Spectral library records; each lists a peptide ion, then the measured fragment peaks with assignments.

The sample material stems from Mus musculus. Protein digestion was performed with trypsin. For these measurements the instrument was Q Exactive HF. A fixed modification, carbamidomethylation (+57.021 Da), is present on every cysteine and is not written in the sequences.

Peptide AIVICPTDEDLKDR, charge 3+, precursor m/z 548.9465
```
• m/z 129.102: 4
• m/z 131.118: 17
• m/z 133.043: 33 (Imm-C(cam))
• m/z 133.061: 3
• m/z 136.076: 2
• m/z 147.113: 2
• m/z 157.133: 100 (a2+)
• m/z 167.081: 3
• m/z 171.112: 5 (int PT-CO)
• m/z 175.119: 15 (y1+)
• m/z 185.128: 79 (b2+)
• m/z 185.165: 42 (int IV-CO)
• m/z 187.144: 2
• m/z 199.107: 5 (int PT)
• m/z 213.069: 2
• m/z 213.159: 17 (int IV)
• m/z 230.095: 4 (int CP-CO)
• m/z 239.175: 6
• m/z 241.064: 2
• m/z 244.165: 1
• m/z 246.126: 8 (int IC-CO)
• m/z 257.095: 7
• m/z 258.089: 5 (int CP)
• m/z 266.165: 5 (y4++)
• m/z 274.121: 21 (int IC)
• m/z 284.196: 27 (b3+)
• m/z 290.145: 6 (y2+)
• m/z 314.134: 2 (int PTD)
• m/z 345.159: 2
• m/z 359.137: 4 (int CPT)
• m/z 373.189: 9 (int VIC)
• m/z 388.200: 2 (y6++)
• m/z 397.281: 2 (b4+)
• m/z 416.854: 5
• m/z 418.240: 5 (y3+)
• m/z 443.178: 2 (int PTDE)
• m/z 445.714: 2 (y7++)
• m/z 474.165: 3 (int CPTD)
• m/z 487.231: 5 (y8-H2O++)
• m/z 496.238: 9 (y8++)
• m/z 531.324: 12 (y4+)
• m/z 535.760: 4 (y9-H2O++)
• m/z 544.764: 79 (y9++)
• m/z 558.204: 4 (int PTDED)
• m/z 607.262: 3
• m/z 615.773: 20 (y10-H2O++)
• m/z 616.269: 29 (y10-NH3++)
• m/z 624.779: 73 (y10++)
• m/z 625.340: 1
• m/z 646.351: 7 (y5+)
• m/z 681.321: 5 (y11++)
• m/z 718.232: 2
• m/z 730.857: 5 (y12++)
• m/z 754.407: 1
• m/z 775.393: 11 (y6+)
• m/z 867.485: 1
• m/z 890.420: 16 (y7+)
• m/z 914.407: 1
• m/z 991.467: 18 (y8+)
• m/z 1001.449: 2
• m/z 1070.502: 3 (y9-H2O+)
• m/z 1074.438: 2
• m/z 1088.520: 65 (y9+)
• m/z 1248.551: 11 (y10+)
```
Certainty: almost certain

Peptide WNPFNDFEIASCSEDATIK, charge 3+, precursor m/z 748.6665
```
• m/z 101.071: 6
• m/z 102.055: 35 (Imm-E)
• m/z 105.066: 12
• m/z 110.071: 7
• m/z 120.081: 88 (Imm-F)
• m/z 129.102: 20 (y1-H2O+)
• m/z 130.065: 12
• m/z 130.086: 21 (y1-NH3+)
• m/z 133.043: 18 (Imm-C(cam))
• m/z 136.075: 21
• m/z 147.113: 32 (y1+)
• m/z 157.061: 6
• m/z 157.133: 6 (int IA-CO)
• m/z 159.078: 5 (int AS)
• m/z 159.092: 75 (Imm-W)
• m/z 170.060: 13
• m/z 183.112: 6
• m/z 185.129: 13 (int IA)
• m/z 214.097: 30
• m/z 215.139: 6 (int TI)
• m/z 217.134: 17 (int PF-CO)
• m/z 228.134: 6
• m/z 235.107: 5
• m/z 245.129: 15 (int PF)
• m/z 248.070: 17 (int SC)
• m/z 260.088: 5
• m/z 260.197: 17 (y2+)
• m/z 277.117: 12 (int FE)
• m/z 284.103: 65 (b2-NH3+)
• m/z 301.129: 42 (b2+)
• m/z 359.170: 26 (int NPF)
• m/z 361.243: 20 (y3+)
• m/z 367.160: 6
• m/z 383.191: 5
• m/z 392.144: 6 (int DFE)
• m/z 398.131: 7
• m/z 414.269: 6 (y4-H2O+)
• m/z 432.282: 31 (y4+)
• m/z 462.208: 18 (y8++)
• m/z 474.197: 72 (int PFND)
• m/z 547.309: 22 (y5+)
• m/z 604.238: 6
• m/z 633.194: 5
• m/z 676.347: 23 (y6+)
• m/z 742.649: 5
• m/z 750.306: 36 (int PFNDFE)
• m/z 751.299: 16
• m/z 757.291: 7 (b6-NH3+)
• m/z 763.384: 68 (y7+)
• m/z 774.320: 29 (b6+)
• m/z 863.384: 15
• m/z 864.365: 6
• m/z 890.459: 12
• m/z 901.518: 34
• m/z 904.356: 6 (b7-NH3+)
• m/z 921.386: 14 (b7+)
• m/z 923.412: 42 (y8+)
• m/z 1010.445: 100 (y9+)
• m/z 1033.413: 22 (b8-NH3+)
• m/z 1034.401: 15
• m/z 1050.427: 47 (b8+)
• m/z 1063.457: 12
• m/z 1081.479: 63 (y10+)
• m/z 1194.554: 17 (y11+)
```
Certainty: almost certain

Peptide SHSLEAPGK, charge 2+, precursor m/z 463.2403
```
• m/z 101.071: 14
• m/z 102.055: 15 (Imm-E)
• m/z 110.072: 72 (Imm-H)
• m/z 112.087: 13
• m/z 120.081: 22
• m/z 129.102: 70 (y1-H2O+)
• m/z 130.086: 32 (y1-NH3+)
• m/z 133.043: 10
• m/z 136.076: 25
• m/z 141.066: 10
• m/z 143.118: 21
• m/z 147.113: 54 (y1+)
• m/z 149.045: 13
• m/z 154.074: 10
• m/z 157.097: 13
• m/z 167.056: 12
• m/z 169.134: 49
• m/z 173.129: 10
• m/z 175.119: 65
• m/z 185.092: 17
• m/z 185.165: 56
• m/z 187.071: 11
• m/z 197.103: 22 (a2+)
• m/z 197.129: 12
• m/z 204.135: 19 (y2+)
• m/z 208.072: 19
• m/z 212.103: 12
• m/z 213.159: 11
• m/z 225.098: 100 (b2+)
• m/z 259.074: 17
• m/z 263.068: 16
• m/z 272.172: 54
• m/z 277.085: 31
• m/z 294.120: 12 (b3-H2O+)
• m/z 301.186: 86 (y3+)
• m/z 312.130: 14 (b3+)
• m/z 334.106: 26
• m/z 341.020: 10
• m/z 359.028: 89
• m/z 361.026: 37
• m/z 372.223: 22 (y4+)
• m/z 381.141: 11
• m/z 399.153: 25
• m/z 413.730: 39
• m/z 419.722: 16 (y8++)
• m/z 422.736: 18
• m/z 429.090: 13
• m/z 430.088: 36
• m/z 433.686: 10
• m/z 524.174: 14
• m/z 554.253: 12 (b5+)
• m/z 559.279: 12
• m/z 585.262: 23
• m/z 586.264: 25
• m/z 588.170: 14
• m/z 625.295: 10 (b6+)
• m/z 649.259: 50
• m/z 701.383: 39 (y7+)
• m/z 713.258: 21
• m/z 729.324: 34
• m/z 743.370: 18
• m/z 748.323: 11
• m/z 827.432: 25
• m/z 828.401: 18
```
Certainty: almost certain

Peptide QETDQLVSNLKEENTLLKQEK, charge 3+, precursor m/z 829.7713
```
• m/z 101.071: 33 (a1+)
• m/z 129.102: 30 (y1-H2O+)
• m/z 147.113: 10 (y1+)
• m/z 197.128: 51 (int TL-H2O)
• m/z 213.087: 9
• m/z 215.139: 21 (int TL)
• m/z 217.082: 7 (int TD)
• m/z 230.114: 19 (a2+)
• m/z 240.097: 15 (b2-H2O+)
• m/z 241.081: 8 (b2-NH3+)
• m/z 243.133: 18
• m/z 254.149: 6
• m/z 258.108: 23 (b2+)
• m/z 258.144: 9 (y2-H2O+)
• m/z 297.119: 7
• m/z 314.145: 17
• m/z 345.140: 9 (int TDQ)
• m/z 371.192: 7
• m/z 386.203: 8 (y3-H2O+)
• m/z 404.213: 6 (y3+)
• m/z 443.260: 91
• m/z 456.171: 7 (b4-H2O+)
• m/z 457.155: 20 (b4-NH3+)
• m/z 474.181: 7 (b4+)
• m/z 513.312: 8
• m/z 532.307: 8 (y4+)
• m/z 574.308: 17
• m/z 585.212: 22 (b5-NH3+)
• m/z 594.287: 17
• m/z 680.371: 7 (y11++)
• m/z 698.299: 28 (b6-NH3+)
• m/z 699.348: 17
• m/z 715.428: 20
• m/z 736.918: 7 (y12++)
• m/z 767.019: 16
• m/z 775.405: 6
• m/z 775.535: 8
• m/z 777.404: 53
• m/z 803.410: 8
• m/z 812.415: 6
• m/z 818.097: 29
• m/z 818.417: 16
• m/z 823.765: 100 (p-H2O+++)
• m/z 837.456: 63 (y14++)
• m/z 878.481: 10 (y15-NH3++)
• m/z 886.991: 47 (y15++)
• m/z 917.435: 8
• m/z 918.440: 26
• m/z 943.531: 32 (y16++)
• m/z 999.051: 9 (y17-NH3++)
• m/z 1007.560: 7 (y17++)
• m/z 1013.572: 7
• m/z 1030.520: 6
• m/z 1031.518: 17
• m/z 1065.073: 7 (y18++)
• m/z 1065.574: 10 (y18++ 13C)
• m/z 1102.567: 20
• m/z 1115.597: 43 (y19++)
• m/z 1147.622: 6
• m/z 1180.625: 9
• m/z 1187.565: 23
• m/z 1231.642: 23 (y10+)
• m/z 1287.642: 10
• m/z 1357.669: 26
```
Certainty: almost certain

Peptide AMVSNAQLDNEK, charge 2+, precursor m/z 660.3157
```
• m/z 104.053: 4 (Imm-M)
• m/z 110.067: 2
• m/z 110.071: 35
• m/z 127.086: 51
• m/z 129.102: 5 (y1-H2O+)
• m/z 147.113: 6 (y1+)
• m/z 159.112: 5 (int VS-CO)
• m/z 167.092: 2
• m/z 175.090: 73 (a2+)
• m/z 187.107: 10 (int VS)
• m/z 195.087: 20
• m/z 202.082: 5 (int SN)
• m/z 203.084: 100 (b2+)
• m/z 203.121: 7 (int MV-CO)
• m/z 215.146: 4
• m/z 215.158: 2
• m/z 231.116: 2 (int MV)
• m/z 234.098: 3
• m/z 252.108: 2
• m/z 255.079: 2
• m/z 257.131: 5
• m/z 258.145: 2 (y2-H2O+)
• m/z 273.119: 5 (int SNA)
• m/z 276.155: 4 (y2+)
• m/z 283.140: 2 (int VSN-H2O)
• m/z 301.150: 4 (int VSN)
• m/z 302.153: 11 (b3+)
• m/z 318.149: 2 (int MVS)
• m/z 372.187: 5 (y3-H2O+)
• m/z 373.170: 3 (y3-NH3+)
• m/z 384.149: 2
• m/z 389.185: 4 (b4+)
• m/z 390.197: 13 (y3+)
• m/z 401.178: 4 (int SNAQ)
• m/z 468.190: 5
• m/z 486.202: 4 (b5-NH3+)
• m/z 488.196: 2 (y4-NH3+)
• m/z 505.224: 21 (y4+)
• m/z 514.261: 2
• m/z 544.651: 4
• m/z 557.241: 2 (b6-NH3+)
• m/z 574.264: 4 (b6+)
• m/z 583.234: 2
• m/z 618.308: 26 (y5+)
• m/z 637.302: 2
• m/z 651.788: 16
• m/z 694.323: 5
• m/z 728.355: 7 (y6-H2O+)
• m/z 729.339: 9 (y6-NH3+)
• m/z 746.366: 19 (y6+)
• m/z 817.402: 24 (y7+)
• m/z 841.392: 2
• m/z 914.416: 4 (y8-NH3+)
• m/z 931.447: 20 (y8+)
• m/z 1000.466: 4 (y9-H2O+)
• m/z 1001.454: 9 (y9-NH3+)
• m/z 1012.455: 2
• m/z 1018.478: 69 (y9+)
• m/z 1029.451: 2
• m/z 1069.480: 4
• m/z 1100.520: 4 (y10-NH3+)
• m/z 1117.548: 27 (y10+)
• m/z 1126.500: 16
• m/z 1183.521: 28
```
Certainty: almost certain